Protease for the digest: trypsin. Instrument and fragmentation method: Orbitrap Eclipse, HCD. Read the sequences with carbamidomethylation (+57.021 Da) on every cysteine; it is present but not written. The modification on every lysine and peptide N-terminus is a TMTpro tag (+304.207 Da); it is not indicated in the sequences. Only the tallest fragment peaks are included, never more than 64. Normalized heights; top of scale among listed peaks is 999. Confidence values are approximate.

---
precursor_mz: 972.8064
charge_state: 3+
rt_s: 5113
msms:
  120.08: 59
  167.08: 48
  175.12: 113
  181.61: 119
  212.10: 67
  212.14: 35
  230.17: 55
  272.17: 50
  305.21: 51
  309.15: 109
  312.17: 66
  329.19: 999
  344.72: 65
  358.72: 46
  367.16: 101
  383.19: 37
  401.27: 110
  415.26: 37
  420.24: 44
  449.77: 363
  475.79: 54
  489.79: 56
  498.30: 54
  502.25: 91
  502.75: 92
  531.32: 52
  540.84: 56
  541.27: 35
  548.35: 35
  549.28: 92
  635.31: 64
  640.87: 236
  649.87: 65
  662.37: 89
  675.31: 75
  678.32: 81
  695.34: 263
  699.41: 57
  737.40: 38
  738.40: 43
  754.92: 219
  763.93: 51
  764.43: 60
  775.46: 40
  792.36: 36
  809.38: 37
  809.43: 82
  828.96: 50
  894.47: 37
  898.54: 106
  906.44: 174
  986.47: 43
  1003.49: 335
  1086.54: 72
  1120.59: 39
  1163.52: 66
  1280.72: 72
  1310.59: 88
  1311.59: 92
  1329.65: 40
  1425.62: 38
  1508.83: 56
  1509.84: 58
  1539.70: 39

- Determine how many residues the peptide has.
  It has 24 residues.

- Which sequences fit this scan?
  SRPALS[Phospho]PLGDIDFCPPNPGPDGPR
Reliability: 99%

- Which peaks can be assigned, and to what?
  329.19 [y3], 449.77 [b6-H3PO4²⁺], 1003.49 [y10], 695.34 [y7], 640.87 [b10-H3PO4²⁺], 754.92 [b12-H3PO4²⁺], 906.44 [y9], 175.12 [y1], 309.15 [int. PPN], 898.54 [b6-H3PO4], 367.16 [int. PGPD], 502.75 [y10²⁺ 13C], 1311.59 [y12 13C], 502.25 [y10²⁺], 1310.59 [y12], 678.32 [y7-NH3], 1280.72 [b10-H3PO4], 212.10 [int. PN], 312.17 [y3-NH3], 1163.52 [y11], 120.08 [imm(F)], 1509.84 [b12-H3PO4 13C], 699.41 [b4-NH3], 1508.83 [b12-H3PO4], 498.30 [b7-H3PO4²⁺], 531.32 [b2-NH3], 305.21 [tag ion], 272.17 [y2], 358.72 [b4²⁺], 986.47 [y10-NH3], 1425.62 [y13], 809.38 [y8], 383.19 [int. PLGD], 415.26 [b5²⁺], 792.36 [y8-NH3], 541.27 [y5], 548.35 [b2]

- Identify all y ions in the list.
  y1, y2, y3, y5, y7, y8, y9, y10, y11, y12 and y13.